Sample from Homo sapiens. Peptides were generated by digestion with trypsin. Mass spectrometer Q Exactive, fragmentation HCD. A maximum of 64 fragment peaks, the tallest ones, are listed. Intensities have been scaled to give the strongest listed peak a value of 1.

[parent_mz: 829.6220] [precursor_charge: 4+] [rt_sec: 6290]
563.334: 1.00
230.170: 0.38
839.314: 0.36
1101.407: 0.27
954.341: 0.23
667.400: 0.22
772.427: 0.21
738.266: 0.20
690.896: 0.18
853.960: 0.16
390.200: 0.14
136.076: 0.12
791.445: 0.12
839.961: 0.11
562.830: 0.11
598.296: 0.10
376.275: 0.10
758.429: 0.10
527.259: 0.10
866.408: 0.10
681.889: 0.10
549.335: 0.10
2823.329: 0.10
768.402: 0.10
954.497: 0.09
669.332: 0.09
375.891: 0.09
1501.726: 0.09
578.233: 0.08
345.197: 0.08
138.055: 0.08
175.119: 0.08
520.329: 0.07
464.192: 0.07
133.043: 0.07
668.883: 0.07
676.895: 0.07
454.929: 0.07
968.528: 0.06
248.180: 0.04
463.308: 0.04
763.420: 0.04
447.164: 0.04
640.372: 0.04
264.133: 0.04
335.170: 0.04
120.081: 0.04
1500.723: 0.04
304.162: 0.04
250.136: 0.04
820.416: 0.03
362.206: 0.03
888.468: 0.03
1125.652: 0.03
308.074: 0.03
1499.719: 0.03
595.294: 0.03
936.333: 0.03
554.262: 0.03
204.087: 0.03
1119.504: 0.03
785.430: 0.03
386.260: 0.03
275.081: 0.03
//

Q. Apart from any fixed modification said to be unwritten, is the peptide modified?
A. Yes, the peptide carries a TMT 6/10/11-plex tag on the N-terminus, carbamidomethylation on C1, a TMT 6/10/11-plex tag on K6, carbamidomethylation on C14, oxidation on M15, carbamidomethylation on C19 and carbamidomethylation on C21.

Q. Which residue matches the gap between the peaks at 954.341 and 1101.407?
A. gap=147.066; residue=phenylalanine (F); residue mass=147.068

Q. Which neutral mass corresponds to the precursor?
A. 3314.459 Da, obtained as 4 × (m/z − 1.00728).

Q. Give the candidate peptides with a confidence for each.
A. [TMT6plex]-C[Carbamidomethyl]HAAVK[TMT6plex]PGTYYSNC[Carbamidomethyl]M[Oxidation]FDTC[Carbamidomethyl]NC[Carbamidomethyl]ER (0.99)

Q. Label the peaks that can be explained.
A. immonium F 120.081, immonium C(cam) 133.043, immonium Y 136.076, y1 175.119, cleaved tag 230.170, b2^2 264.133, int NC[Carbamidomethyl] 275.081, y2 304.162, int C[Carbamidomethyl]M[Oxidation] 308.074, b4^2 335.170, a1 362.206, b6^3 375.891, b1 390.200, y3-17 447.164, y3 464.192, b2 527.259, b6^2 563.334, y4 578.233, b3 598.296, b8^2 640.372, b4 669.332, b9-18^2 681.889, b9^2 690.896, y5 738.266, b10-18^2 763.420, b5 768.402, b10^2 772.427, y6 839.314, b11^2 853.960, b12-18^2 888.468, y7-18 936.333, y7 954.341, b13^2 954.497, y8 1101.407, b6 1125.652

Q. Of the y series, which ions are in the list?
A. y1, y2, y3, y4, y5, y6, y7 and y8.

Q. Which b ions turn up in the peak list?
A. b1, b2, b3, b4, b5, b6, b8, b9, b10, b11 and b13.

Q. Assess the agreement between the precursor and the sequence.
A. The calculated m/z equals 829.6183; accordingly, the error equals +4.5 ppm.